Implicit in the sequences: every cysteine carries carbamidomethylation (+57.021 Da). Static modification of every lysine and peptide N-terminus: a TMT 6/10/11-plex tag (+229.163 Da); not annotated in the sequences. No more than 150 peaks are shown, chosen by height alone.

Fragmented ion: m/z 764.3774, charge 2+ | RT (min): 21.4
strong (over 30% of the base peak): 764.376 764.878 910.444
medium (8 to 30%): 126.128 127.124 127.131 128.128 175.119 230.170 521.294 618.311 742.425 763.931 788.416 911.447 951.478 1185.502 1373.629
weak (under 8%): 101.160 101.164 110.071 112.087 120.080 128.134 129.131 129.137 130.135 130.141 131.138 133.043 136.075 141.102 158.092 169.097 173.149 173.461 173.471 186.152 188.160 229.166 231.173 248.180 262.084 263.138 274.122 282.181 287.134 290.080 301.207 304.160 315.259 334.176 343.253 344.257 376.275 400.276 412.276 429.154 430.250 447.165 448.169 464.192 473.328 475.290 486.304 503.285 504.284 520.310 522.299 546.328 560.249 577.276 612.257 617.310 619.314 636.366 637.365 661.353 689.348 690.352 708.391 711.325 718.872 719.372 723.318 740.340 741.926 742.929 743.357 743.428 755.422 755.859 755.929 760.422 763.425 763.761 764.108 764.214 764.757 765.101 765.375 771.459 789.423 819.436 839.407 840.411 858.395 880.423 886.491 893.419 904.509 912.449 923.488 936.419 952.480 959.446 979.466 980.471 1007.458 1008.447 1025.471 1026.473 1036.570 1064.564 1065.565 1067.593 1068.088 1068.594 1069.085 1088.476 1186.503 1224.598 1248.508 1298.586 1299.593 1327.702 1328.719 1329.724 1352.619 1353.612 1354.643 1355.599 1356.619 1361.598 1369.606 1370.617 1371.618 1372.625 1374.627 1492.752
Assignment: LCN[Deamidated]AVYICER (0.99)
Chemical formula: C62[13C]4H107N16[15N]O20S2
Theoretical neutral mass: 1526.7424 Da
Precursor mass error: -1.4 ppm
Bonds covered: 9 of 9
Source protein: Succinate--CoA ligase [ADP-forming] subunit beta, mitochondrial (CTHT_0005390, G0RY46)
Taxon: Chaetomium thermophilum
Precursor neutral mass: 1526.740 Da
Order not shown by the fragments: none
Ion assignments:
m/z 112.087: imm. R-NH3
m/z 126.128: reporter ion
m/z 127.124: reporter ion
m/z 127.131: reporter ion
m/z 128.128: reporter ion
m/z 128.134: reporter ion
m/z 129.131: reporter ion
m/z 129.137: reporter ion
m/z 130.135: reporter ion
m/z 130.141: reporter ion
m/z 131.138: reporter ion
m/z 133.043: imm. C(cam)
m/z 136.075: imm. Y
m/z 158.092: y1-NH3
m/z 175.119: y1
m/z 230.170: intact tag
m/z 231.173: intact tag isotope
m/z 262.084: CE-CO internal
m/z 263.138: VY internal
m/z 274.122: IC internal
m/z 287.134: y2-NH3
m/z 290.080: CE internal
m/z 304.160: y2
m/z 315.259: a1
m/z 334.176: AVY internal
m/z 343.253: b1
m/z 344.257: b1 isotope
m/z 447.165: y3-NH3
m/z 448.169: y3-NH3 isotope
m/z 464.192: y3
m/z 475.290: a2
m/z 503.285: b2
m/z 504.284: b2 isotope
m/z 560.249: y4-NH3
m/z 577.276: y4
m/z 618.311: b3
m/z 619.314: b3 isotope
m/z 661.353: a4
m/z 689.348: b4
m/z 690.352: b4 isotope
m/z 723.318: y5-NH3
m/z 740.340: y5
m/z 755.859: prec-NH3++
m/z 760.422: a5
m/z 764.376: prec++
m/z 764.878: prec++ isotope
m/z 765.375: prec++ 2nd isotope
m/z 788.416: b5
m/z 789.423: b5 isotope
m/z 839.407: y6
m/z 840.411: y6 isotope
m/z 893.419: y7-NH3
m/z 910.444: y7
m/z 911.447: y7 isotope
m/z 912.449: y7 2nd isotope
m/z 923.488: a6
m/z 951.478: b6
m/z 952.480: b6 isotope
m/z 1007.458: y8-H2O
m/z 1008.447: y8-NH3
m/z 1025.471: y8
m/z 1026.473: y8 isotope
m/z 1036.570: a7
m/z 1064.564: b7
m/z 1065.565: b7 isotope
m/z 1185.502: y9
m/z 1186.503: y9 isotope
m/z 1224.598: b8

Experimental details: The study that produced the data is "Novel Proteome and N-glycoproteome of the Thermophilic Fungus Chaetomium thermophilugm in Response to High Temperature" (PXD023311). The sample was obtained from Thermochaetoides thermophila. Experimental condition: strain: CGMCC 3.17990; material: mycelium; medium: CCM medium; time: 3 days growth; temperature: 30, 50 and 55 °C mixed in one TMT set; fraction: 15. Protein cleavage by trypsin. How were the spectra acquired? On Q Exactive Plus, using HCD.